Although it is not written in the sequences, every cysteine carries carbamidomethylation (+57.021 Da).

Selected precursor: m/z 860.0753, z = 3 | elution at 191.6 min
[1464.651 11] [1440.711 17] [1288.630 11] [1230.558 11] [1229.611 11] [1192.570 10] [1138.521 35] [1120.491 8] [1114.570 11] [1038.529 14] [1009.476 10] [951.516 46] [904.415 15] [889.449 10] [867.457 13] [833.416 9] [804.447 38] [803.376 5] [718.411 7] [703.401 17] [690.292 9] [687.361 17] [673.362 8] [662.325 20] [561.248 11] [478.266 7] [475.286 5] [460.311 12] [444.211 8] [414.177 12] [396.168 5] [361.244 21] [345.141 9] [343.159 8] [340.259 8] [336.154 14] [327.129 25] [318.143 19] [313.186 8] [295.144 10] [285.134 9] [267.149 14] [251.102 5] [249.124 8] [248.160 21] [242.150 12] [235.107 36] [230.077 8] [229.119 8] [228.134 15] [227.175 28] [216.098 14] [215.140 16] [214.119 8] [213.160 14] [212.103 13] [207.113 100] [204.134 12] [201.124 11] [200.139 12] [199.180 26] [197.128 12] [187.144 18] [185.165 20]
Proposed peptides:
#1 SFTLEFHFEPNDYFTNEVLTK (confidence 99%)
Formula: C121H168N26O37 | Calculated mass: 2577.2064 Da | Bond coverage: 12 of 20 | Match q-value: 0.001 | Protein: Nucleosome assembly protein 1 like 1 (NAP1L1, A0A674GVY1) | Location: 212-232 | Taxon: Taeniopygia guttata | Neutral mass: 2577.204 Da
Peak identities: 248.160: y_2, 361.244: y_3, 460.311: y_4, 703.401: y_6, 804.447: y_7, 951.516: y_8, 1114.570: y_9, 1229.611: y_10, 1440.711: y_12, 235.107: b_2, 336.154: b_3, 1009.476: b_8, 1138.521: b_9, 1464.651: b_12, 318.143: b_3-H2O, 207.113: a_2, 185.165: internal-VL-CO, 187.144: internal-TL-CO, 197.128: internal-TL-H2O, 201.124: internal-EV-CO, 212.103: internal-PN, 213.160: internal-VL, 215.140: internal-TL, 216.098: internal-TN, 229.119: internal-EV, 230.077: internal-ND, 249.124: internal-FT, 285.134: internal-FH, 327.129: internal-PND, 343.159: internal-NEV, 345.141: internal-TNE, 396.168: internal-EFH-H2O, 414.177: internal-EFH, 444.211: internal-TNEV, 561.248: internal-EFHF

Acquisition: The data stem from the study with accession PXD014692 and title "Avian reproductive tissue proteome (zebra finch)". Sample from Taeniopygia guttata. Gonads dounced in RIPA buffer, 150 µg protein run on NuPAGE gel, 4 molecular-weight fractions per sample, in-gel trypsin digestion, StageTip desalting; EASY-nLC 1200 C18 215-min gradient, Q Exactive HF Top20 DDA, MaxQuant LFQ. Recorded for this sample: run type: fraction series; extract: RIPA buffer protein extract, SDS-PAGE in-gel tryptic digest. Proteins were subjected to digestion with trypsin. Fragmentation mode: HCD.